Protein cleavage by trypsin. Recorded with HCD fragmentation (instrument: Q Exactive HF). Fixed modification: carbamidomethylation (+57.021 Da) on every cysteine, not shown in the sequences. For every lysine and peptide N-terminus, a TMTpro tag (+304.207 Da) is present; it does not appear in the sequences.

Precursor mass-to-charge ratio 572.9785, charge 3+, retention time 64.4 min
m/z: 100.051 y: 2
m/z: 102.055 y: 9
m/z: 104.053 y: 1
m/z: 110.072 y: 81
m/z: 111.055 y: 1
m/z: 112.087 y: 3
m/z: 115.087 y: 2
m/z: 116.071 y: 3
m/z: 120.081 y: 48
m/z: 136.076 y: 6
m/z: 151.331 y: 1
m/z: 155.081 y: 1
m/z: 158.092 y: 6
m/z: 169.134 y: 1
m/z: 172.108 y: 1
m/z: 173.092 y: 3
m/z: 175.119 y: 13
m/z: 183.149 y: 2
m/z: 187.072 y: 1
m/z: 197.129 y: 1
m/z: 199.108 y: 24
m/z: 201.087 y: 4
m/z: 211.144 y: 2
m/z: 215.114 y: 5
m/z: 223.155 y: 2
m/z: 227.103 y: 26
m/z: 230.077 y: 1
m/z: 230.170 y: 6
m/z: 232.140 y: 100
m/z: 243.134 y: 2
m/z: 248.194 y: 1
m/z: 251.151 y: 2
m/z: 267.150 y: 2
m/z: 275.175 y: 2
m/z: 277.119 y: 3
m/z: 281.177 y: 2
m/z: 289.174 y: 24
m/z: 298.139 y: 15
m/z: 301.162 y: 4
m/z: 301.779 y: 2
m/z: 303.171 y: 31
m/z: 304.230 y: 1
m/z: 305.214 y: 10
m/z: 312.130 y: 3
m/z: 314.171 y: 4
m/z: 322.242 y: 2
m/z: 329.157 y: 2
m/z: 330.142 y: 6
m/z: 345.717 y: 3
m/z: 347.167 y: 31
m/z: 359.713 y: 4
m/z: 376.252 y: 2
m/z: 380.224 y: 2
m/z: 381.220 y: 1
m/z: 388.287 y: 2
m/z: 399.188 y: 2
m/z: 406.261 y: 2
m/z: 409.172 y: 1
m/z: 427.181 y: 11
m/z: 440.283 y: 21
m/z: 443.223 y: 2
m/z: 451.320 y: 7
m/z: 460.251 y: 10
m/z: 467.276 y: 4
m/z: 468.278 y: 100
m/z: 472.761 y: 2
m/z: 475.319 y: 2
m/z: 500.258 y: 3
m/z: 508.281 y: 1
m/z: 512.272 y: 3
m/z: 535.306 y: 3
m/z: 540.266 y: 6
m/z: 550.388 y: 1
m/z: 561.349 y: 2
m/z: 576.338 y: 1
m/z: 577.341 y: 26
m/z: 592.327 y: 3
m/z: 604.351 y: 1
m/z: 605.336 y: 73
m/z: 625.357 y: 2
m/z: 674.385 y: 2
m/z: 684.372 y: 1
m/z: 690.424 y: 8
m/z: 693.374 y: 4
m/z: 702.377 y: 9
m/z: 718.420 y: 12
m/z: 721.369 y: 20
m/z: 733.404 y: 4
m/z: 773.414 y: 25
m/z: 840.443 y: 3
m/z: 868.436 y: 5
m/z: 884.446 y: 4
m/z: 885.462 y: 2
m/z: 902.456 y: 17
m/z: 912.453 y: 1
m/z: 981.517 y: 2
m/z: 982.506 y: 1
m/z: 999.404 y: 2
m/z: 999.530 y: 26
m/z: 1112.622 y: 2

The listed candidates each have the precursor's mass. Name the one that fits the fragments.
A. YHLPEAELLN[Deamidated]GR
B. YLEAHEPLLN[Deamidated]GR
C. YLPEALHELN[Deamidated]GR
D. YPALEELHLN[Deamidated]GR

A

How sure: confident, 99%
Assigned peaks:
175.12 → y1
232.14 → y2
347.17 → y3
460.25 → y4
702.38 → y6
773.41 → y7
902.46 → y8
500.26 → y9^2+
468.28 → b1
605.34 → b2
303.17 → b2^2+
718.42 → b3
359.71 → b3^2+
472.76 → b5^2+
508.28 → b6^2+
158.09 → y1-NH3
215.11 → y2-NH3
329.16 → y3-H2O
330.14 → y3-NH3
443.22 → y4-NH3
684.37 → y6-H2O
884.45 → y8-H2O
440.28 → a1
577.34 → a2
690.42 → a3
173.09 → EA-CO internal
183.15 → LP-CO internal
199.11 → PE-CO internal
201.09 → EA internal
211.14 → LP internal
223.16 → HL-CO internal
227.10 → PE internal
243.13 → EL internal
251.15 → HL internal
298.14 → PEA internal
314.17 → AEL internal
427.18 → PEAE internal
540.27 → PEAEL internal
102.06 → immonium E
110.07 → immonium H
112.09 → immonium R-NH3
136.08 → immonium Y
305.21 → tag ion